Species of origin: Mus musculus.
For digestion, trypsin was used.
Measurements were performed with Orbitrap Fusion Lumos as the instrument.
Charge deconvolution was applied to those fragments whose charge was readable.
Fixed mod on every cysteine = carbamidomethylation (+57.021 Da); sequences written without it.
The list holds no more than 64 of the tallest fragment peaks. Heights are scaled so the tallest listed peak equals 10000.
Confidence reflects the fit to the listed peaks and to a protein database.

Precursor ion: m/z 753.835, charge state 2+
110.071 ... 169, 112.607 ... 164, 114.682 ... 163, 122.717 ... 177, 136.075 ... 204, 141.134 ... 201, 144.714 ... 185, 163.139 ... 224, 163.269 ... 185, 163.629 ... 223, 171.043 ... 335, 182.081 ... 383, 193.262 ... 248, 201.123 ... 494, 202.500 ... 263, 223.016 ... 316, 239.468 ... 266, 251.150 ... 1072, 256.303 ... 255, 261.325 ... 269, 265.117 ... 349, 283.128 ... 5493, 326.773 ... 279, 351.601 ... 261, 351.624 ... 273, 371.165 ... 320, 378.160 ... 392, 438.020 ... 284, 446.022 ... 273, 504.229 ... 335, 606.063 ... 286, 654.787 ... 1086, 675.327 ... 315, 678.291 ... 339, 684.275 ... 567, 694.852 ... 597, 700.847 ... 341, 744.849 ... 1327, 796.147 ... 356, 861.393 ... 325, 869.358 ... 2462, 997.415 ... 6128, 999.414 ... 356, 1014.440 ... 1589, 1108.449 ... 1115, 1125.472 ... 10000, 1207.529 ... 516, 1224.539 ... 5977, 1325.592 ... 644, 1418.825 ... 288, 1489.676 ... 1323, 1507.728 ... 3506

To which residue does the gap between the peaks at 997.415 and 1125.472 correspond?
The interval measures 128.057 and matches glutamine (Q), residue mass 128.059.

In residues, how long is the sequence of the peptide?
A total of 13 residues.

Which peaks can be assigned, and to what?
- b10, 1125.472
- b9, 997.415
- b11, 1224.539
- y2, 283.128
- b8, 869.358
- b10-NH3, 1108.449
- b12-NH3^2, 654.787
- b2, 251.150
- b12, 1325.592
- b6, 684.275
- VT internal, 201.123
- b7^2, 378.160
- y1, 182.081
- y2-H2O, 265.117
- NQQ internal, 371.165
- Y immonium, 136.075
- H immonium, 110.071

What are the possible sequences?
IHSDCAANQQVTY
ID confidence: almost certain